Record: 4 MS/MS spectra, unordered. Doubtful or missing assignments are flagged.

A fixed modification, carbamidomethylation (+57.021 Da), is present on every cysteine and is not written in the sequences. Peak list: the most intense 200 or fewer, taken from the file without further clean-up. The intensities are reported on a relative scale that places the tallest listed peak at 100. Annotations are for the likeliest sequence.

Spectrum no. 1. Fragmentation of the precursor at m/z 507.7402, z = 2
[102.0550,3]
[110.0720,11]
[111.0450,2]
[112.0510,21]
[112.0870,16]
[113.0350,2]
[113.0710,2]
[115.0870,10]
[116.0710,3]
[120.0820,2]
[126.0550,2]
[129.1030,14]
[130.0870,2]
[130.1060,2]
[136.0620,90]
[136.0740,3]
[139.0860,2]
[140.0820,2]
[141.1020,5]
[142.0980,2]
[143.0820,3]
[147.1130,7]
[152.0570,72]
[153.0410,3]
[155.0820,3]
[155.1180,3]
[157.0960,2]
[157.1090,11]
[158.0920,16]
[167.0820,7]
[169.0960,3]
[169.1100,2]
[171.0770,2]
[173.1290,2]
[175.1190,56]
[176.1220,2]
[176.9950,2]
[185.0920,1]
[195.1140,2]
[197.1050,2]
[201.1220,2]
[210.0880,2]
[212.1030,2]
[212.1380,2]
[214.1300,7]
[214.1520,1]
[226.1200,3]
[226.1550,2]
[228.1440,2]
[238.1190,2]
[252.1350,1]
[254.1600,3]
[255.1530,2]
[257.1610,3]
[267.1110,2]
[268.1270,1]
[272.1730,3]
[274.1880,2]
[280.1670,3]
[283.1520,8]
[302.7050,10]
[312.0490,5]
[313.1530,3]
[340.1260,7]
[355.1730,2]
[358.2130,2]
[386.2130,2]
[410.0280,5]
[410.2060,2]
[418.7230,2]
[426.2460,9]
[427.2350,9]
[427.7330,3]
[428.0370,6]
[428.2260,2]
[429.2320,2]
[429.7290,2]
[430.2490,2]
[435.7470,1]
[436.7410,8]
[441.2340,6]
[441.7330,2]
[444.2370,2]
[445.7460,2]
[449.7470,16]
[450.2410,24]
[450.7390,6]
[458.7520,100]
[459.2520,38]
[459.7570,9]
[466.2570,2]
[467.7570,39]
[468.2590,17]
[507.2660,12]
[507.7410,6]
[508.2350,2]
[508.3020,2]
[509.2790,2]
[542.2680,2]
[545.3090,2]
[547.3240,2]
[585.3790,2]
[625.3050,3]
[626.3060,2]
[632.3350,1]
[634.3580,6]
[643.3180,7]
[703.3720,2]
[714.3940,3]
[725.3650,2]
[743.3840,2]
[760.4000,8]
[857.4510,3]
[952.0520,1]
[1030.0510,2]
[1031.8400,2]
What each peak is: 112.0870 [imm. R-NH3], 157.1090 [y1-H2O], 158.0920 [y1-NH3], 175.1190 [y1], 176.1220 [y1 isotope], 197.1050 [b2-NH3], 214.1300 [b2], 257.1610 [y2-NH3], 274.1880 [y2], 283.1520 [b3-H3PO4], 358.2130 [y3-NH3], 458.7520 [p-H3PO4++], 459.2520 [p-H3PO4++ isotope], 459.7570 [p-H3PO4++ 2nd isotope], 507.7410 [p++], 542.2680 [b6-H3PO4], 547.3240 [y5], 634.3580 [y6], 643.3180 [b7-H3PO4], 703.3720 [y7-H3PO4], 760.4000 [y8-H3PO4]
Proposed sequence: RGS[+79.9663]STATVR
Posterior probability: 0.98
PTMs: phosphorylation on S3
Protein's organism: Neurospora crassa
Residues whose order the peaks leave open: R1-G2, T5-T7

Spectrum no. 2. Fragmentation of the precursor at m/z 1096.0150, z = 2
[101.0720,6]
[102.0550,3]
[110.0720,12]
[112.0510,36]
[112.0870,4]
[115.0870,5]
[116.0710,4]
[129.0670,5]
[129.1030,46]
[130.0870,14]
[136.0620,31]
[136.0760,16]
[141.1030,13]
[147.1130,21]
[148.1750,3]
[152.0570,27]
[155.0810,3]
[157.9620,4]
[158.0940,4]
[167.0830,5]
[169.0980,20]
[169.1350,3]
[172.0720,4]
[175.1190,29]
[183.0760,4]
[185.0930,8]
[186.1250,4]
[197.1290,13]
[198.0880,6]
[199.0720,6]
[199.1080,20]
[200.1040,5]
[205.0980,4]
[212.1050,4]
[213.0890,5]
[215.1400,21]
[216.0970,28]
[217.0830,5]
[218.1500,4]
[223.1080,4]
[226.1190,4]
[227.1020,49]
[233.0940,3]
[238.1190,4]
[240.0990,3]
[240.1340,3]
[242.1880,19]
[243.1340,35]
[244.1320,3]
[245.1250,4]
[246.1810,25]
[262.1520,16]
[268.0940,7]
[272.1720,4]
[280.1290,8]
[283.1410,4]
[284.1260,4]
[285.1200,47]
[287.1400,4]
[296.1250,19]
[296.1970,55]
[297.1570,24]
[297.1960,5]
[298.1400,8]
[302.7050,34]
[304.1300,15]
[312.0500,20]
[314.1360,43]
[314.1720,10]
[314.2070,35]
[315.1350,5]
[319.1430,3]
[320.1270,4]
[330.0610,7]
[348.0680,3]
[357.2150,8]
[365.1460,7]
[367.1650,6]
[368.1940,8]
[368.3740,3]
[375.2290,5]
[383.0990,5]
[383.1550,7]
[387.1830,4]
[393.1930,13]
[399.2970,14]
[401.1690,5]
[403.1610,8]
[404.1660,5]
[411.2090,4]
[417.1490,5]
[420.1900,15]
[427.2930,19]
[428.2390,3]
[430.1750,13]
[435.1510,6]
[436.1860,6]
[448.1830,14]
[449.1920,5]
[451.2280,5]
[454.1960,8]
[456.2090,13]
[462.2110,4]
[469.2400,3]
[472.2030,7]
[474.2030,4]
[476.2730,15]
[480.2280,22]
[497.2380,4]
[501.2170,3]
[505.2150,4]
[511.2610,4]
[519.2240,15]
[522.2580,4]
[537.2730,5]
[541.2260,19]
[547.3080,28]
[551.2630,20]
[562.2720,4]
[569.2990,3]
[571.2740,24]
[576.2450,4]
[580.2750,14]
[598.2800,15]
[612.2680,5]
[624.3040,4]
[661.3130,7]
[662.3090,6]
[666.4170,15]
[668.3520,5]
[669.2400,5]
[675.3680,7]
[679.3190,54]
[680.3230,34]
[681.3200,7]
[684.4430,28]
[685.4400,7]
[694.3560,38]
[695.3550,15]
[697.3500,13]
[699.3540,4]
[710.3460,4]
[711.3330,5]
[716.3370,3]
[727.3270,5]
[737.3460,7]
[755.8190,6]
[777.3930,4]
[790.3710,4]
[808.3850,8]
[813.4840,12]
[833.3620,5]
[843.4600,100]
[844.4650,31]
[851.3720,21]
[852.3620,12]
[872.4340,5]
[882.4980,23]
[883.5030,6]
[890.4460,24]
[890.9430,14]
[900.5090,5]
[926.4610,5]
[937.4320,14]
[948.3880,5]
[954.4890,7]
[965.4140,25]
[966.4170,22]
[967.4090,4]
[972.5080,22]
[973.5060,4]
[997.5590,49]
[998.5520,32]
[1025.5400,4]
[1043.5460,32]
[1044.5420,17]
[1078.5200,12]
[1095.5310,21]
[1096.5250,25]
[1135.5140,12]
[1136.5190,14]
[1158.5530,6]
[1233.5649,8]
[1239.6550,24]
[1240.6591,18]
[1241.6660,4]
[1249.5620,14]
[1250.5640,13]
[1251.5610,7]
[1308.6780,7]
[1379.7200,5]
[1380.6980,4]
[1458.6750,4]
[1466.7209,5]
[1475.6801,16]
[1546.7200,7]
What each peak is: 101.0720 [imm. Q], 102.0550 [imm. E], 129.1030 [y1-H2O], 130.0870 [y1-NH3], 147.1130 [y1], 215.1400 [a2], 243.1340 [b2], 246.1810 [y2], 280.1290 [int. EAP-H2O], 296.1250 [int. PES-H2O], 297.1570 [int. PAQ], 298.1400 [int. EAP], 314.1360 [int. PES], 314.1720 [b3], 357.2150 [y3-H2O], 368.1940 [int. PAQA], 375.2290 [y3], 401.1690 [int. PESS], 469.2400 [int. PAQAT], 472.2030 [int. PESSA], 476.2730 [y4], 522.2580 [b5-H2O], 547.3080 [y5], 598.2800 [int. PAQATE], 675.3680 [y6], 777.3930 [y16-H3PO4++], 843.4600 [y8], 844.4650 [y8 isotope], 890.4460 [y18-H3PO4++], 890.9430 [y18-H3PO4++ isotope], 954.4890 [y9-H2O], 972.5080 [y9], 973.5060 [y9 isotope], 1025.5400 [y10-H2O], 1043.5460 [y10], 1044.5420 [y10 isotope], 1239.6550 [y12], 1240.6591 [y12 isotope], 1241.6660 [y12 2nd isotope], 1308.6780 [y13-H3PO4], 1379.7200 [y14-H3PO4], 1546.7200 [b16-H3PO4]
Proposed sequence: LEAPESSAS[+79.9663]PVAEPAQATEVK
Posterior probability: 0.90
Alternatives: LEAPESS[+79.9663]ASPVAEPAQATEVK, probability 0.05
Positional isomers that this scan does not fully resolve.
PTMs: phosphorylation on S9
Protein's organism: Neurospora crassa
Residues whose order the peaks leave open: L1-E2, P4-S9, P10-V11, P14-A15

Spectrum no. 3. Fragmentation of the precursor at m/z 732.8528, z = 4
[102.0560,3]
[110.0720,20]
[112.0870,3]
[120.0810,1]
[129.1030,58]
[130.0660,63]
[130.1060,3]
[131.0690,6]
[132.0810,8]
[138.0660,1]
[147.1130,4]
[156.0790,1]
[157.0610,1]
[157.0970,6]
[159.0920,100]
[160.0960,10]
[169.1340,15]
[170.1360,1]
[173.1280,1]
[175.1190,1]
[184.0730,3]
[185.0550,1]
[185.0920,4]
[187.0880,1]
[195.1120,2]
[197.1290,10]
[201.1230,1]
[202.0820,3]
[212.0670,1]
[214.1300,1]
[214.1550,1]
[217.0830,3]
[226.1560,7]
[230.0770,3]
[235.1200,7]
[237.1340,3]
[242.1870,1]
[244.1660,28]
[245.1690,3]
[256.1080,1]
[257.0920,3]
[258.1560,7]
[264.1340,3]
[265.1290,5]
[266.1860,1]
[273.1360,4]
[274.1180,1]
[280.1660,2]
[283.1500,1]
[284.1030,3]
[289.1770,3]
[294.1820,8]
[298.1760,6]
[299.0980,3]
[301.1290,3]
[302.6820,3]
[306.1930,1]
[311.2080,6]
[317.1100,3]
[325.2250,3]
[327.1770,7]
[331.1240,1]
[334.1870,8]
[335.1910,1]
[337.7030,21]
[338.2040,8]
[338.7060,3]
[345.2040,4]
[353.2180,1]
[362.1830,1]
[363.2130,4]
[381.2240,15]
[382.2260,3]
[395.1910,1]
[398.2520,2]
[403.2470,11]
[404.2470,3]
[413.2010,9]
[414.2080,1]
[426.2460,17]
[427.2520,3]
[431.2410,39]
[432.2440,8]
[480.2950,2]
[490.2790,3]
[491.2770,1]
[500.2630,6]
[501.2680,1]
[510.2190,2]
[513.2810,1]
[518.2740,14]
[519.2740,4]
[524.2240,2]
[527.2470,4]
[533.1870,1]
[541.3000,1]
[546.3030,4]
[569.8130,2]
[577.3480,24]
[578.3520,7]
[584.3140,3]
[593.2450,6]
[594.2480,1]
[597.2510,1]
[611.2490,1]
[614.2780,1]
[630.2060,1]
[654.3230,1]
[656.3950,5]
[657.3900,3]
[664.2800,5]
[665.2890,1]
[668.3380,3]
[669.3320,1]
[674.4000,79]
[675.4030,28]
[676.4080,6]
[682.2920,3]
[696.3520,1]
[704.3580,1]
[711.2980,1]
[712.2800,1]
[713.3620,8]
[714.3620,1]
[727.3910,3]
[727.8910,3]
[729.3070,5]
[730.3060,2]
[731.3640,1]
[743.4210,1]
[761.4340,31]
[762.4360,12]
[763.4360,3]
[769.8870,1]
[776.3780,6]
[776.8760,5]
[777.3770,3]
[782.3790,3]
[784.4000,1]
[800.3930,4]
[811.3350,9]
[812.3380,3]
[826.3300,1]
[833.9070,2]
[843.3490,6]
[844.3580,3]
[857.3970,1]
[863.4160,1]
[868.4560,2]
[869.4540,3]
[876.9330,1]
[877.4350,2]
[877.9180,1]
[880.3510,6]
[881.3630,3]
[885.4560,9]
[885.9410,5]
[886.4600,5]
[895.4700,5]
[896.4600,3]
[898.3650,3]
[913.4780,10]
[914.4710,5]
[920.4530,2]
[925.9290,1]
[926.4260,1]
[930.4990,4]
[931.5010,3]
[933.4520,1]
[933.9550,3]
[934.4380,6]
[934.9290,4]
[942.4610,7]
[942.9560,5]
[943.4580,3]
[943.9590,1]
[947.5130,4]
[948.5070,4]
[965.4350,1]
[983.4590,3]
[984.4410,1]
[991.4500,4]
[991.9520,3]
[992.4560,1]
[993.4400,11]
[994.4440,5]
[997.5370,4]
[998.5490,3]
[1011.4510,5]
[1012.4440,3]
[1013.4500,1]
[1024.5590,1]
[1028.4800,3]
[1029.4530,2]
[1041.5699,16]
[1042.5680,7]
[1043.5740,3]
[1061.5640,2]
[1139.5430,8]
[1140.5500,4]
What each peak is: 102.0560 [imm. E], 110.0720 [imm. H], 112.0870 [imm. R-NH3], 129.1030 [y1-H2O], 130.1060 [y1-H2O isotope], 147.1130 [y1], 157.0970 [int. SP-CO], 159.0920 [imm. W], 160.0960 [imm. W isotope], 169.1340 [int. PV-CO], 170.1360 [int. PV-CO isotope], 173.1280 [int. SL-CO], 184.0730 [int. NS-H2O], 185.0920 [int. SP], 195.1120 [int. PP], 197.1290 [int. PV], 201.1230 [int. SL], 202.0820 [int. NS], 217.0830 [int. ES], 226.1560 [y2-H2O], 230.0770 [int. DN], 235.1200 [int. HP], 237.1340 [int. VH], 242.1870 [int. LK], 244.1660 [y2], 245.1690 [y2 isotope], 256.1080 [int. WS-H2O], 258.1560 [b2], 273.1360 [int. NW-CO], 274.1180 [int. WS], 280.1660 [int. PVT-H2O], 289.1770 [y5++], 294.1820 [int. PPV], 298.1760 [int. PVT], 299.0980 [int. DNS-H2O], 301.1290 [int. NW], 317.1100 [int. DNS], 325.2250 [int. KPV], 327.1770 [b3-H3PO4], 331.1240 [int. TDN], 334.1870 [int. PVH], 335.1910 [int. PVH isotope], 337.7030 [y6++], 338.2040 [y6++ isotope], 338.7060 [y6++ 2nd isotope], 363.2130 [y3-H2O], 381.2240 [y3], 382.2260 [y3 isotope], 413.2010 [int. PVTD], 414.2080 [int. PVTD isotope], 426.2460 [b4-H3PO4], 427.2520 [b4-H3PO4 isotope], 431.2410 [int. PPVH], 432.2440 [int. PPVH isotope], 480.2950 [y4], 513.2810 [b5-H3PO4], 524.2240 [b4], 527.2470 [int. PVTDN], 569.8130 [b11-H3PO4++], 577.3480 [y5], 578.3520 [y5 isotope], 584.3140 [b6-H3PO4], 593.2450 [b5-H2O], 594.2480 [b5-H2O isotope], 611.2490 [b5], 614.2780 [int. PVTDNS], 664.2800 [b6-H2O], 665.2890 [b6-H2O isotope], 668.3380 [b12++], 674.4000 [y6], 675.4030 [y6 isotope], 676.4080 [y6 2nd isotope], 682.2920 [b6], 713.3620 [b7-H3PO4], 714.3620 [b7-H3PO4 isotope], 727.3910 [b14-H3PO4++], 727.8910 [b14-H3PO4++ isotope], 743.4210 [y7-H2O], 761.4340 [y7], 762.4360 [y7 isotope], 763.4360 [y7 2nd isotope], 776.3780 [b14++], 776.8760 [b14++ isotope], 777.3770 [b14++ 2nd isotope], 784.4000 [b15-H3PO4++], 800.3930 [b8-H3PO4], 811.3350 [b7], 812.3380 [b7 isotope], 880.3510 [b8-H2O], 898.3650 [b8], 913.4780 [b9-H3PO4], 934.4380 [b17++], 942.4610 [b18-H3PO4++], 942.9560 [b18-H3PO4++ isotope], 943.4580 [b18-H3PO4++ 2nd isotope], 943.9590 [b18-H3PO4++ 3rd isotope], 947.5130 [y8], 983.4590 [a9], 991.4500 [b18++], 991.9520 [b18++ isotope], 992.4560 [b18++ 2nd isotope], 993.4400 [b9-H2O], 994.4440 [b9-H2O isotope], 1011.4510 [b9], 1041.5699 [b10-H3PO4], 1042.5680 [b10-H3PO4 isotope], 1043.5740 [b10-H3PO4 2nd isotope], 1061.5640 [y9], 1139.5430 [b10], 1140.5500 [b10 isotope]
Proposed sequence: RTS[+79.9663]VSAESLKPVTDNSDNWSPPVHPK
Posterior probability: 0.90
Alternatives: RT[+79.9663]SVSAESLKPVTDNSDNWSPPVHPK, probability 0.10
Positional isomers that this scan does not fully resolve.
PTMs: phosphorylation on S3
Protein's organism: Neurospora crassa
Residues whose order the peaks leave open: R1-T2, S3-V4, P11-V12, T13-D14, N15-D17

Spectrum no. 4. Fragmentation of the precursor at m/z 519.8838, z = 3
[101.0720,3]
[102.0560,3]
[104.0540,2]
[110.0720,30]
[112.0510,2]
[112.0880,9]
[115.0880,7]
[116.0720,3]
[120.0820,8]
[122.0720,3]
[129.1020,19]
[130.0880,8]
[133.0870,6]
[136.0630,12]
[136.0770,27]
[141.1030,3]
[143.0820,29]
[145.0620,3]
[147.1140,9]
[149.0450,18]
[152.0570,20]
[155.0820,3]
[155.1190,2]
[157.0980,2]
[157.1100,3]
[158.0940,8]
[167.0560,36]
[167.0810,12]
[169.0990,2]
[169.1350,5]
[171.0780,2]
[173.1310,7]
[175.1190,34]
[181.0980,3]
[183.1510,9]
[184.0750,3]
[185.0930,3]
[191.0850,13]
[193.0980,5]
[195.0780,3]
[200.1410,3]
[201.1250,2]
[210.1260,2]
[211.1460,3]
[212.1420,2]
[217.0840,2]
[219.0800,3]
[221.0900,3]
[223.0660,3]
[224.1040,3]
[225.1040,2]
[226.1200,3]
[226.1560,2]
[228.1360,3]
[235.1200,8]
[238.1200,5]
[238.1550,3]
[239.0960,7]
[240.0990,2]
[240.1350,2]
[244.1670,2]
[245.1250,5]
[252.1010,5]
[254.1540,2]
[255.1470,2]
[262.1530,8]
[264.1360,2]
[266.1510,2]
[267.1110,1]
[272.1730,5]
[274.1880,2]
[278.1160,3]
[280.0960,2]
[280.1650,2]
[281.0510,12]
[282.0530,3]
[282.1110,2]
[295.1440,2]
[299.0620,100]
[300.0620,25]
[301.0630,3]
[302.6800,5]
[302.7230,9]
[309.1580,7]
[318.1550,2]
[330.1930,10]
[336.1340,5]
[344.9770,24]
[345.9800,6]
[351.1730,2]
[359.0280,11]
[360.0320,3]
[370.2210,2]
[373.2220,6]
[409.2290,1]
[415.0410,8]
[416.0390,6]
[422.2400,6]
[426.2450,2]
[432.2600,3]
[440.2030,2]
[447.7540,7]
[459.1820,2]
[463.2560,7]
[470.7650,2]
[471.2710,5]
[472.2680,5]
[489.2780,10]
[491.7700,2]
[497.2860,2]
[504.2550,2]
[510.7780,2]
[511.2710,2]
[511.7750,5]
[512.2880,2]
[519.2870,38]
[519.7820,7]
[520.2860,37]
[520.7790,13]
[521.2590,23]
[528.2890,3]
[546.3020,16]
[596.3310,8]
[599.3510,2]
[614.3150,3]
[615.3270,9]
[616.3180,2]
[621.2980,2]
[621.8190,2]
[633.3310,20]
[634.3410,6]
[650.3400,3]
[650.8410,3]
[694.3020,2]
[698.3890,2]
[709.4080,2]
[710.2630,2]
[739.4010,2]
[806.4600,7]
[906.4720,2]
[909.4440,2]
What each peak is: 102.0560 [imm. E], 104.0540 [imm. M], 110.0720 [imm. H], 112.0880 [imm. R-NH3], 157.1100 [y1-H2O], 158.0940 [y1-NH3], 175.1190 [y1], 191.0850 [a2], 219.0800 [b2], 228.1360 [int. GGL], 245.1250 [y2-NH3], 262.1530 [y2], 278.1160 [a3], 432.2600 [y4], 471.2710 [y5-H2O], 489.2780 [y5], 528.2890 [y6-H2O], 546.3020 [y6], 615.3270 [y7-H2O], 621.2980 [y13-H3PO4++], 633.3310 [y7]
Proposed sequence: SMSEHSS[+79.9663]VSGGGLSR
Posterior probability: 0.40
Alternatives: SMSEHS[+79.9663]SVSGGGLSR, probability 0.40; SMS[+79.9663]EHSSVSGGGLSR, probability 0.15
Positional isomers that this scan does not fully resolve.
Protein's organism: Neurospora crassa

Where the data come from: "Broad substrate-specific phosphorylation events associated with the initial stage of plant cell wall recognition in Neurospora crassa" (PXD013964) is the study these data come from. In terms of species, the sample is from Neurospora crassa. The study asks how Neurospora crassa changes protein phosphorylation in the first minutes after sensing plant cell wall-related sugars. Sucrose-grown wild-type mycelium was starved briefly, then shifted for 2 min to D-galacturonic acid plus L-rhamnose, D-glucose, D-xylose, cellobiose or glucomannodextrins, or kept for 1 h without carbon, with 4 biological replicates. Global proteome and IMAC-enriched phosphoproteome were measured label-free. Digestion protease: trypsin. Spectrometer: Q Exactive.